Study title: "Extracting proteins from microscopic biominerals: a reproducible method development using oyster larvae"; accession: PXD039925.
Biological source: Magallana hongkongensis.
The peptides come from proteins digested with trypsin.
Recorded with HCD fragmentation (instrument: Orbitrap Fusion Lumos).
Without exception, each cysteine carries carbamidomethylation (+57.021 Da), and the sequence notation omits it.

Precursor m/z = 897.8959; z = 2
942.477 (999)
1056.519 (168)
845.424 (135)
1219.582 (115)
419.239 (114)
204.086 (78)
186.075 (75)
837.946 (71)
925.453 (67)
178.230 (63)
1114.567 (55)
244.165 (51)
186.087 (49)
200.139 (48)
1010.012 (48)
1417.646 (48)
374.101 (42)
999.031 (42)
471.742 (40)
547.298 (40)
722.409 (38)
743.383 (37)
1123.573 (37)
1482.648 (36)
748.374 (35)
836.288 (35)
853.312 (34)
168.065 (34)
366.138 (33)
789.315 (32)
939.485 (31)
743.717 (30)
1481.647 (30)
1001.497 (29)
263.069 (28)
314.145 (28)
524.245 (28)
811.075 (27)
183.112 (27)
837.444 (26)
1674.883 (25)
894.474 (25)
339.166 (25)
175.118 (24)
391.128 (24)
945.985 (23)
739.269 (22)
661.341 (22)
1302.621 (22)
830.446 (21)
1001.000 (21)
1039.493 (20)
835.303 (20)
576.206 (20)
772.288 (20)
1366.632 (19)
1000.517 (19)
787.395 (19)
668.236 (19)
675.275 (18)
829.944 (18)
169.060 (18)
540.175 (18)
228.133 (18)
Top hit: GQQN(+0.98)M(+15.99)YNPPSNQPFR
How sure: 99%
Modified residues: deamidation on N4 and oxidation on M5; Chemical formula: C76H111N23O26S; Calculated monoisotopic mass: 1793.7791 Da; Matched intensity: 66%; Bond coverage: 11 of 14; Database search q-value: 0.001
Assignments:
175.118 y1
419.239 y3
547.298 y4
661.341 y5
748.374 y6
845.424 y7
942.477 y8
471.742 y8++
1056.519 y9
1219.582 y10
1481.647 y12
186.087 b2
314.145 b3
576.206 b5
739.269 b6
853.312 b7
925.453 y8-NH3
1039.493 y9-NH3
1302.621 y11-CH4SO
1417.646 y12-CH4SO
169.060 b2-NH3
675.275 b6-CH4SO
789.315 b7-CH4SO
835.303 b7-H2O
836.288 b7-NH3
263.069 internal N(+0.98)M(+15.99)
391.128 internal QN(+0.98)M(+15.99)
524.245 internal PPSNQ
540.175 internal N(+0.98)M(+15.99)YN
1482.648 y12 13C